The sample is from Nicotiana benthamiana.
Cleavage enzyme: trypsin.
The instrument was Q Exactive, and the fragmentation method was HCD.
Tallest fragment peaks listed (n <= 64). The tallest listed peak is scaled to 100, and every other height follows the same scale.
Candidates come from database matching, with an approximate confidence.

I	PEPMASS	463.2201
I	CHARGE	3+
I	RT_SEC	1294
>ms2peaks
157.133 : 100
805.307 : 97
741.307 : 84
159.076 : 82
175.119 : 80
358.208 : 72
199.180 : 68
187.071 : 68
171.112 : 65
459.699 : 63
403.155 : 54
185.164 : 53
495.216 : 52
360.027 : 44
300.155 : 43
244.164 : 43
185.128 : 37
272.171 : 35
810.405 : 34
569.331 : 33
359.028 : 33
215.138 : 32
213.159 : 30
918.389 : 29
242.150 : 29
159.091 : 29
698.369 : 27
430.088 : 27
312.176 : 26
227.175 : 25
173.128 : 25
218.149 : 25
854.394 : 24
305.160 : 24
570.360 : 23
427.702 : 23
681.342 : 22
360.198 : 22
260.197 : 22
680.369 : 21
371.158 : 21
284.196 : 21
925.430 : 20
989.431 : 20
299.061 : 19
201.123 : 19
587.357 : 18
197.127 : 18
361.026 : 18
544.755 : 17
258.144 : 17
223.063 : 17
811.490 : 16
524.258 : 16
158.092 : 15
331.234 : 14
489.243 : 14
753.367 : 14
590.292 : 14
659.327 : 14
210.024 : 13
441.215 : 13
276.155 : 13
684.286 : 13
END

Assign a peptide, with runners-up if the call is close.
DALVALGC(+57.02)M(+15.99)EHR, probability 99%

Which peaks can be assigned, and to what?
805.307 y6 | 741.307 y6-64 | 159.076 a2 | 175.119 y1 | 187.071 b2 | 459.699 y7^2 | 403.155 y6^2 | 495.216 y8^2 | 300.155 b3 | 918.389 y7 | 242.150 internal ALG | 312.176 y2 | 854.394 y7-64 | 427.702 y7-64^2 | 371.158 y6-64^2 | 284.196 internal ALV | 925.430 y8-64 | 989.431 y8 | 544.755 y9^2 | 524.258 y4-64 | 158.092 y1-17 | 441.215 y3 | 684.286 y5-64

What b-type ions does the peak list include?
b2 and b3.

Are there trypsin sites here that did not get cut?
No.

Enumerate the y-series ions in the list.
y1, y2, y3, y6, y7, y8 and y9.